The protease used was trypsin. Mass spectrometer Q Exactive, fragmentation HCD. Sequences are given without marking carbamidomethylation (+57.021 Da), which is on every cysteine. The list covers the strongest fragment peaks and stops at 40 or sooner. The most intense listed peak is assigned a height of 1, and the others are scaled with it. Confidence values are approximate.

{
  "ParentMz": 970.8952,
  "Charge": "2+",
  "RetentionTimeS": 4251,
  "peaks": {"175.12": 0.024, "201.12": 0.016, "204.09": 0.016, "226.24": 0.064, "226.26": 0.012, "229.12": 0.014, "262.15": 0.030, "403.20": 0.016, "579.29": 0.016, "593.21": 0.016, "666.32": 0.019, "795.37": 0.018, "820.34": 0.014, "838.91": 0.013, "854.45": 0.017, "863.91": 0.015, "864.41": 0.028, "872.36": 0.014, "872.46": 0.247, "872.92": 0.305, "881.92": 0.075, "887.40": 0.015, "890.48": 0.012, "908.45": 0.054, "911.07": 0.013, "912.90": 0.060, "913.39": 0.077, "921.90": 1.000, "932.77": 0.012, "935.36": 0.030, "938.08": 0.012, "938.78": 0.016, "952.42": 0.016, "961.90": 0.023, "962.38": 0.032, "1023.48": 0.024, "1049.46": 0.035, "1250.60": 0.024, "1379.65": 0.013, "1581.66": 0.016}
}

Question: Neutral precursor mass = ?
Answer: Result 1939.776 Da; calc: (m/z − 1.00728) × 2.

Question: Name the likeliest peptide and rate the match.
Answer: S[+79.9663]RS[+79.9663]AENIDLEFQESR
How sure: 99%
Alternatives: -

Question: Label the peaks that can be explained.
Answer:
921.90 p-H3PO4^2
908.45 y7
962.38 p-NH3^2
935.36 b8-H3PO4
262.15 y2
1023.48 y8
175.12 y1
1250.60 y10
666.32 y5
795.37 y6
1581.66 b13-H3PO4
201.12 internal ID-CO
593.21 b5-H3PO4
887.40 y14^2
820.34 b7-H3PO4
229.12 internal ID
1379.65 y11

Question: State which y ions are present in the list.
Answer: y1, y2, y5, y6, y7, y8, y10, y11 and y14.

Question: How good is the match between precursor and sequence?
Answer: Taking 970.8930 as the calculated m/z, the error equals +2.3 ppm.

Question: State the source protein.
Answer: BTB/POZ domain-containing protein At1g67900 (At1g67900, Q9C9V6), residues 382 to 396 (shared; other genes: 2).